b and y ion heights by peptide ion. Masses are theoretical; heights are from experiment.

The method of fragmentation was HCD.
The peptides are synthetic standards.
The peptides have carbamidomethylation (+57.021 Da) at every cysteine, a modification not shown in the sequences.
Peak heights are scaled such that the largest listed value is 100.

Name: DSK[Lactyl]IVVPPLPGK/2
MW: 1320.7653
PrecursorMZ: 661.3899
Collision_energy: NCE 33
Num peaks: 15
147.113 4 y(1)
203.066 1 b(2)
204.134 4 y(2)
301.187 32 y(3)
403.182 48 b(3)
414.271 2 y(4)
511.324 5 y(5)
516.266 13 b(4)
608.377 100 y(6)
615.335 7 b(5)
707.445 16 y(7)
714.403 1 b(6)
806.513 19 y(8)
919.598 12 y(9)
1119.714 1 y(10)

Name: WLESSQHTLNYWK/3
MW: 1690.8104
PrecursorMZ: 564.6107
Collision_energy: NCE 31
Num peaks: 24
147.113 100 y(1)
300.171 19 b(2)
305.653 3 y(4)++
333.192 39 y(2)
429.213 9 b(3)
434.701 1 b(7)++
481.248 5 y(7)++
496.255 17 y(3)
545.277 5 y(8)++
588.793 23 y(9)++
610.298 21 y(4)
632.309 42 y(10)++
680.320 6 b(11)++
696.831 47 y(11)++
723.382 18 y(5)
753.373 56 y(12)++
824.430 34 y(6)
868.395 4 b(7)
961.489 26 y(7)
969.442 1 b(8)
1089.548 5 y(8)
1176.580 1 y(9)
1263.612 2 y(10)
1392.654 1 y(11)

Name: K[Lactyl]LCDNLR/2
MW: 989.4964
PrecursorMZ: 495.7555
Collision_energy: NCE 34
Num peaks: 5
175.119 78 y(1)
288.203 18 y(2)
314.207 36 b(2)
402.246 100 y(3)
517.273 79 y(4)

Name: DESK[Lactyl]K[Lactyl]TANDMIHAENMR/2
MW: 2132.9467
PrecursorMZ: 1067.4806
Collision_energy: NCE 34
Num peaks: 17
175.119 42 y(1)
245.077 19 b(2)
306.159 6 y(2)
332.109 7 b(3)
420.202 23 y(3)
532.225 12 b(4)
549.245 24 y(4)
620.282 55 y(5)
701.814 10 y(12)++
757.341 100 y(6)
870.425 19 y(7)
1001.466 35 y(8)
1116.492 22 y(9)
1230.535 47 y(10)
1301.573 54 y(11)
1402.620 80 y(12)
1602.736 24 y(13)

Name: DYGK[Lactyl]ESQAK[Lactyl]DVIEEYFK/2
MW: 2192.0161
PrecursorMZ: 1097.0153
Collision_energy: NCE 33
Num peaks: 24
147.113 36 y(1)
279.098 79 b(2)
294.181 86 y(2)
336.119 18 b(3)
457.245 76 y(3)
536.235 40 b(4)
586.287 69 y(4)
665.278 29 b(5)
715.330 100 y(5)
752.310 7 b(6)
828.414 78 y(6)
829.401 24 y(13)++
880.368 8 b(7)
927.482 47 y(7)
951.405 15 b(8)
1042.509 77 y(8)
1151.521 5 b(9)
1242.625 69 y(9)
1266.548 5 b(10)
1313.662 82 y(10)
1365.617 4 b(11)
1441.721 19 y(11)
1528.753 71 y(12)
1657.796 38 y(13)

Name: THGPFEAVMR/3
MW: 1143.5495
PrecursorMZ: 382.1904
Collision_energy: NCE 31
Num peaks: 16
175.119 89 y(1)
203.118 11 y(3)++
238.636 7 y(4)++
239.114 42 b(2)
270.632 1 b(5)++
296.135 21 b(3)
303.157 2 y(5)++
306.159 83 y(2)
376.692 2 y(6)++
393.188 4 b(4)
405.228 57 y(3)
476.265 100 y(4)
540.257 30 b(5)
605.308 13 y(5)
669.299 28 b(6)
740.336 14 b(7)

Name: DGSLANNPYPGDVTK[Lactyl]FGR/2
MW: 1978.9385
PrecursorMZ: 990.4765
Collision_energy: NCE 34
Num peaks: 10
173.056 10 b(2)
175.119 53 y(1)
232.140 22 y(2)
260.088 41 b(3)
379.209 23 y(3)
558.252 12 b(6)
672.295 20 b(7)
779.441 32 y(6)
1048.542 100 y(9)
1308.658 62 y(11)

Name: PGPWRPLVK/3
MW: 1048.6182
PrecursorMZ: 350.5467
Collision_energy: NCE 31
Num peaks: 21
147.113 100 y(1)
155.081 35 b(2)
228.663 1 y(4)++
246.181 14 y(2)
252.134 2 b(3)
297.661 7 b(5)++
306.713 1 y(5)++
346.187 5 b(6)++
359.265 5 y(3)
399.753 7 y(6)++
402.729 19 b(7)++
438.214 1 b(4)
448.279 42 y(7)++
452.264 7 b(8)++
456.318 10 y(4)
476.790 86 y(8)++
594.315 5 b(5)
612.419 4 y(5)
798.498 9 y(6)
804.452 10 b(7)
895.551 1 y(7)

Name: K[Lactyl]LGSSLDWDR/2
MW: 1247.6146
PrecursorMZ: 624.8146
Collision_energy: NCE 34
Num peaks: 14
175.119 21 y(1)
290.146 2 y(2)
314.207 9 b(2)
371.229 6 b(3)
458.261 1 b(4)
476.225 19 y(3)
545.293 1 b(5)
591.252 6 y(4)
704.336 4 y(5)
773.404 1 b(7)
791.368 10 y(6)
878.400 10 y(7)
935.422 100 y(8)
1048.506 26 y(9)

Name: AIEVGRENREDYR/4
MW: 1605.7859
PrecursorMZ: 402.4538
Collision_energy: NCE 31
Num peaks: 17
175.119 8 y(1)
185.128 8 b(2)
314.171 1 b(3)
338.182 35 y(2)
398.859 2 y(9)+++
426.702 7 y(6)++
431.881 12 y(10)+++
453.209 2 y(3)
474.896 100 y(11)+++
478.232 1 b(12)+++
491.223 1 y(7)++
512.590 20 y(12)+++
569.273 1 y(8)++
582.252 1 y(4)
597.784 1 y(9)++
647.318 1 y(10)++
711.840 1 y(11)++

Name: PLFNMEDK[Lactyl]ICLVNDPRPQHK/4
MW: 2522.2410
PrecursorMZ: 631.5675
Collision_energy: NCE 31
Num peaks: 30
147.113 25 y(1)
211.144 20 b(2)
255.145 3 y(4)++
284.172 14 y(2)
331.174 9 y(8)+++
333.196 1 y(5)++
358.213 10 b(3)
381.722 100 y(6)++
455.235 1 y(11)+++
472.255 12 b(4)
496.257 7 y(8)++
509.283 4 y(4)
545.791 33 y(9)++
580.786 4 b(9)++
602.333 23 y(10)++
603.296 41 b(5)
665.384 5 y(5)
732.339 5 b(6)
762.437 69 y(6)
766.878 1 b(12)++
809.403 7 y(19)+++
847.365 31 b(7)
877.464 6 y(7)
991.507 5 y(8)
1007.990 3 b(16)++
1047.482 18 b(8)
1090.575 14 y(9)
1160.566 1 b(9)
1189.075 1 b(19)++
1203.659 1 y(10)

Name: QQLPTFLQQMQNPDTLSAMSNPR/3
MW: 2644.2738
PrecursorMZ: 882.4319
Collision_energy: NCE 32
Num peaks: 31
175.119 7 y(1)
257.124 44 b(2)
272.172 37 y(2)
338.166 2 y(6)++
370.208 38 b(3)
386.215 13 y(3)
438.224 4 y(8)++
467.261 1 b(4)
473.247 31 y(4)
568.309 3 b(5)
594.788 15 y(11)++
604.287 30 y(5)
651.809 1 y(12)++
675.324 32 y(6)
715.377 34 b(6)
762.356 94 y(7)
828.461 15 b(7)
875.440 26 y(8)
956.520 13 b(8)
976.488 36 y(9)
1039.493 1 y(18)++
1084.579 9 b(9)
1091.515 11 y(10)
1138.544 1 y(20)++
1188.568 100 y(11)
1215.619 1 b(10)
1302.611 32 y(12)
1343.678 3 b(11)
1430.669 13 y(13)
1457.721 6 b(12)
1561.710 3 y(14)